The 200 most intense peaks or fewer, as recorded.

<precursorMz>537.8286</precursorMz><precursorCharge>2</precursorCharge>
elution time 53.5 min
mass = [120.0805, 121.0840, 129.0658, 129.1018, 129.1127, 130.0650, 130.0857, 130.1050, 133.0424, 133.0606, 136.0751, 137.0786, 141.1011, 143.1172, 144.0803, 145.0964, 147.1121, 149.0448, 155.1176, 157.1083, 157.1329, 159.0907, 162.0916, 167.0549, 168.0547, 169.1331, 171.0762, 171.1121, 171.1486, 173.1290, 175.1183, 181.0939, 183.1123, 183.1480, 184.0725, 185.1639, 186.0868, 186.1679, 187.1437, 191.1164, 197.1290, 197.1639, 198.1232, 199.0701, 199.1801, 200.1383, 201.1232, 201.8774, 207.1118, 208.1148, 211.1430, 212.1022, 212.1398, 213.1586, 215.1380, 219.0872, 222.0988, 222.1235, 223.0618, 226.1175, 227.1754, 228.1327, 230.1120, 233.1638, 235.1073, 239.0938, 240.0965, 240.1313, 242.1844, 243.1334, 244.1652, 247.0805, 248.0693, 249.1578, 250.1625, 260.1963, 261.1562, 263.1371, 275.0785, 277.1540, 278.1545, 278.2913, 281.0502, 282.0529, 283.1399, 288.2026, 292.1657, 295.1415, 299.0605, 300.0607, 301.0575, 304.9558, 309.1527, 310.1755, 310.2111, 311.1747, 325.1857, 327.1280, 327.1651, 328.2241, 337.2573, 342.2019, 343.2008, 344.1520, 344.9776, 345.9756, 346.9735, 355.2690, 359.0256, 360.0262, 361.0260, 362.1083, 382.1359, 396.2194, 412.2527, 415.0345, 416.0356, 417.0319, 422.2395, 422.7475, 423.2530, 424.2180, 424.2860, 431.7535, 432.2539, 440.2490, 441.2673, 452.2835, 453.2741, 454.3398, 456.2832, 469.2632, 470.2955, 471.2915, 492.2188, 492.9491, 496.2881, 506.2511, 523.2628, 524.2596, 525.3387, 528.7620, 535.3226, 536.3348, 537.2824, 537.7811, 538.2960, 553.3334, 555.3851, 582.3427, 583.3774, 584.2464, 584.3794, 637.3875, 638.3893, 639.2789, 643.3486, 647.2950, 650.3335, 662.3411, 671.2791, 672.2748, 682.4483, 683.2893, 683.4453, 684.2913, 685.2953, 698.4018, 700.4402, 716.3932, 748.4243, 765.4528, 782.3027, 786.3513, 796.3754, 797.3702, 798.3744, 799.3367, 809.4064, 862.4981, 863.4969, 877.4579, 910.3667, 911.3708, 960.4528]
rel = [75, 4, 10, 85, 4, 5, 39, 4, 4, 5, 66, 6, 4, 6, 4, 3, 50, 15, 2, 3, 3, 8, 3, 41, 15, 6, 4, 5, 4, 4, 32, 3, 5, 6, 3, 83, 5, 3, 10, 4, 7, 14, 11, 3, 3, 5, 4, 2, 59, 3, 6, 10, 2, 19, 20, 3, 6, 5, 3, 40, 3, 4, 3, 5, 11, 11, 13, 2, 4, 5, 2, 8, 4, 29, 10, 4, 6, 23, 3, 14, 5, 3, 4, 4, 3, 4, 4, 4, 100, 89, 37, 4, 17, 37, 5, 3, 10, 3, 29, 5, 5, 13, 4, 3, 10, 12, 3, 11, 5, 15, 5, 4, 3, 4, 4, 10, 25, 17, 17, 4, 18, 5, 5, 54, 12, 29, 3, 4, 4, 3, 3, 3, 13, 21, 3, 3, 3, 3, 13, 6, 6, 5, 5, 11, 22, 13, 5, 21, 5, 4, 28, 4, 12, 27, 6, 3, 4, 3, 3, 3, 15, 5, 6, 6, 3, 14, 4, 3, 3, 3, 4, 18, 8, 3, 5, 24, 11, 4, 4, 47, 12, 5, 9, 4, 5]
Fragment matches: y1 = 147.1121, y2 = 310.1755, y5 = 637.3875, y6 = 765.4528, y7 = 862.4981, y7++ = 431.7535, b2 = 213.1586, b3 = 310.2111, y1-H2O = 129.1018, y1-NH3 = 130.0857, y2-H2O = 292.1657, y6-NH3 = 748.4243, y7-H2O++ = 422.7475, a2 = 185.1639, int(PQT-H2O) = 309.1527, int(PQT) = 327.1651, int(TIL) = 328.2241, int(LPQT) = 440.2490, int(QTIL) = 456.2832, int(PQTIL) = 553.3334, int(PQTILY) = 716.3932, immonium Y = 136.0751, immonium Y M+1 = 137.0786, a2 M+1 = 186.1679, y7++ M+1 = 432.2539, y5 M+1 = 638.3893, y7 M+1 = 863.4969
Call: VLPQTILYK (prob. 99%)
Chemical formula: C52H87N11O13
Intensity explained: 31%
Backbone bonds with an ion: 5 of 8
Precursor neutral mass: 1073.643 Da
Stretches of unproven order: V1-L2, T5-L7

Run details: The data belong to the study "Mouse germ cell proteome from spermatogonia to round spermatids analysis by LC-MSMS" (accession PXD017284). This sample is of Mus musculus origin. Experimental condition: material: male germ cells; fraction: fraction 5. Digested with trypsin. Instrument: Q Exactive HF (fragmentation by HCD).